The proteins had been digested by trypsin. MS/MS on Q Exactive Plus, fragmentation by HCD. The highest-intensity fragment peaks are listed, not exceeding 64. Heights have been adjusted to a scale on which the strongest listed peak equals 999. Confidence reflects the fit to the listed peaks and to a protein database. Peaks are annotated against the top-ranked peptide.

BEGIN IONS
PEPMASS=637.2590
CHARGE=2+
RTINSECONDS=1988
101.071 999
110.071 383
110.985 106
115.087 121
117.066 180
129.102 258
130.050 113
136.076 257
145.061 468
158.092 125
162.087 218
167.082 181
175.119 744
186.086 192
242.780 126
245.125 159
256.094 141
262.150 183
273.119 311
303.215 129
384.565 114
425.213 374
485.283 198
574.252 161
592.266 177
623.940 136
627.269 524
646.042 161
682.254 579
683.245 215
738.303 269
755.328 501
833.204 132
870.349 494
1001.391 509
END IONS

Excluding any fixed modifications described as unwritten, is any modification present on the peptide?
The answer is no.

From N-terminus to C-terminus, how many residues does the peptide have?
11 residues long.

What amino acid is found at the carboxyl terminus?
Arginine (R).

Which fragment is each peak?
{"y1": 175.119, "y2": 262.150, "y3": 425.213, "y5": 627.269, "y6": 755.328, "y7": 870.349, "y8": 1001.391, "b2": 145.061, "b3": 273.119, "y1-NH3": 158.092, "y6-NH3": 738.303, "b3-NH3": 256.094, "a2": 117.066, "a3": 245.125, "int(GQ)": 186.086, "immonium Q": 101.071, "immonium Y": 136.076}

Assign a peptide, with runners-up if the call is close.
SGQMDQSDYSR
Match confidence: 99%

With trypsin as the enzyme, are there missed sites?
None were missed.